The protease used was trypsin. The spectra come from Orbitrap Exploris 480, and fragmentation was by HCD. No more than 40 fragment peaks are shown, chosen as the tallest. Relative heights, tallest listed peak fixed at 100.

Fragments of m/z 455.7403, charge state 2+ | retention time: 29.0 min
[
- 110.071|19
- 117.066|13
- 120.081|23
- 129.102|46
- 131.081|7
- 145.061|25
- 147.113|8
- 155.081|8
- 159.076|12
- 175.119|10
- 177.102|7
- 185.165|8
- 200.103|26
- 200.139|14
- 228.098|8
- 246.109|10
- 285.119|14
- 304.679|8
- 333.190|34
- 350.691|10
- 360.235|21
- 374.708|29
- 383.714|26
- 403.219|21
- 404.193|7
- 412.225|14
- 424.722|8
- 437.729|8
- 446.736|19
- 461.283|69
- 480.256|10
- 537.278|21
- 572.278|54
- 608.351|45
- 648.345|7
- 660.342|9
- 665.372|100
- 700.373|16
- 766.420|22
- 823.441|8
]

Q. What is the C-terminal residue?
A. Residue: lysine (K).

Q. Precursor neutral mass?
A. By the relation M = (m/z − 1.00728) × 2, M is 909.466 Da.

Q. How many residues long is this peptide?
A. It contains 9 residues.

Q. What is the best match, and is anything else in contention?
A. SGTGFTGRK - near certain, 99%

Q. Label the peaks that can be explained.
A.
147.113 y1
360.235 y3
461.283 y4
608.351 y5
304.679 y5++
665.372 y6
333.190 y6++
766.420 y7
383.714 y7++
823.441 y8
412.225 y8++
145.061 b2
246.109 b3
129.102 y1-H2O
648.345 y6-NH3
374.708 y7-H2O++
403.219 y8-H2O++
228.098 b3-H2O
285.119 b4-H2O
117.066 a2
446.736 precursor-H2O++
131.081 internal GT-CO
159.076 internal GT
120.081 F immonium

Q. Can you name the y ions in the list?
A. y1, y3, y4, y5, y6, y7 and y8.

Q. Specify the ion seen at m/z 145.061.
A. Ion: b2. m/z: 145.061. Corresponds to the first 2 residues (SG), charge 1+.

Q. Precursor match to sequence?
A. The computed m/z is 455.7407; the error is therefore -0.9 ppm.